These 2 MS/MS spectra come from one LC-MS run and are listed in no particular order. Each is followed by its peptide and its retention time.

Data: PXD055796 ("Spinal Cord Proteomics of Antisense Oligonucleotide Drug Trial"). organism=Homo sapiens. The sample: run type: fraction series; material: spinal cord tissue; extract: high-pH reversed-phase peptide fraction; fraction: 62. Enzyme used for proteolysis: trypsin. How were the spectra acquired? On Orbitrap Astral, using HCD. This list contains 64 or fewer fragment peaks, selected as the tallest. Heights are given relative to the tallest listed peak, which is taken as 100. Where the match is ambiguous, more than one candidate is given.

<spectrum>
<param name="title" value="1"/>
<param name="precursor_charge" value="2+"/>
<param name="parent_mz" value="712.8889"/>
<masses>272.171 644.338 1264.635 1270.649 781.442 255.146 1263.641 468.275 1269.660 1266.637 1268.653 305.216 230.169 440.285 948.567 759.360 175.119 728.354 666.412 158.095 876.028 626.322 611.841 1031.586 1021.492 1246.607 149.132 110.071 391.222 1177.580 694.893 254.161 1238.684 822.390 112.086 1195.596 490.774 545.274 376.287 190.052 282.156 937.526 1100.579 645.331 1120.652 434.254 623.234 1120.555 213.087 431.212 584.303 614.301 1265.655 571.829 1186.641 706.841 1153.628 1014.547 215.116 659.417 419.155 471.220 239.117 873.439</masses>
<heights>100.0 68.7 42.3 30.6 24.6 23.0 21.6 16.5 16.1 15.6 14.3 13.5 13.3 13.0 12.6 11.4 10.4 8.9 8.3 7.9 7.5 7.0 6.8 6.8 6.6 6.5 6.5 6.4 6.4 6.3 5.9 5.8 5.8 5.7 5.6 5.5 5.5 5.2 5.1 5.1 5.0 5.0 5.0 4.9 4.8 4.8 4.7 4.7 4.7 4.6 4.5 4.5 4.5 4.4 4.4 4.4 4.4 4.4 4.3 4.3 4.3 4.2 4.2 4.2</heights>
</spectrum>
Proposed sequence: (tmtpro)-YVVDVGSEPR
Confidence in the match: very high, 99%
Alternatives: none in contention
Identified fragments:
ion	m/z
y1	175.119
y2	272.171
y5	545.274
y6	644.338
y7	759.360
b1	468.275
b3	666.412
b4	781.442
b6	937.526
b8	1153.628
y1-NH3	158.095
y2-H2O	254.161
y2-NH3	255.146
y4-NH3	471.220
y6-H2O	626.322
a1	440.285
immonium R-NH3	112.086
cleaved tag	305.216
Elution time: 4.4 minutes

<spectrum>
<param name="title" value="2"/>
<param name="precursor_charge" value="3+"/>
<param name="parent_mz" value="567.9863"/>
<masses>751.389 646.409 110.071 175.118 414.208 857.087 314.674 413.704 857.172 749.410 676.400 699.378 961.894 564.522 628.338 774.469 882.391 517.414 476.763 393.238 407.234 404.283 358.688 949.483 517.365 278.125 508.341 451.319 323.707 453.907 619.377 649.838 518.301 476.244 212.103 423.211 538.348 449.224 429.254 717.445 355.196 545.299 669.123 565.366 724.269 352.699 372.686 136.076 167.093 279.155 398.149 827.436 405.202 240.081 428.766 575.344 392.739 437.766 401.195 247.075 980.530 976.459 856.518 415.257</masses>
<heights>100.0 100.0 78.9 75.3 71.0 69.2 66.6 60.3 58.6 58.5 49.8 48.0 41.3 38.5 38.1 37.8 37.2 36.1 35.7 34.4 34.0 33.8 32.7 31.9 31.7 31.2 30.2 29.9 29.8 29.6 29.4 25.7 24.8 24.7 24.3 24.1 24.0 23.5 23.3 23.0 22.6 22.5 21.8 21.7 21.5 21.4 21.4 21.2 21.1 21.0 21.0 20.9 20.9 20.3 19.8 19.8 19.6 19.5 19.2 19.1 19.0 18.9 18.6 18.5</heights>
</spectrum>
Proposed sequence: (tmtpro)-VLEAGTQAPEGVAR
Confidence in the match: very high, 99%
Alternatives: none in contention
Identified fragments:
ion	m/z
y1	175.118
y6	628.338
y6²⁺	314.674
y7	699.378
y8	827.436
y13²⁺	649.838
b1	404.283
b2	517.365
b3	646.409
b4	717.445
b5	774.469
Elution time: 4.6 minutes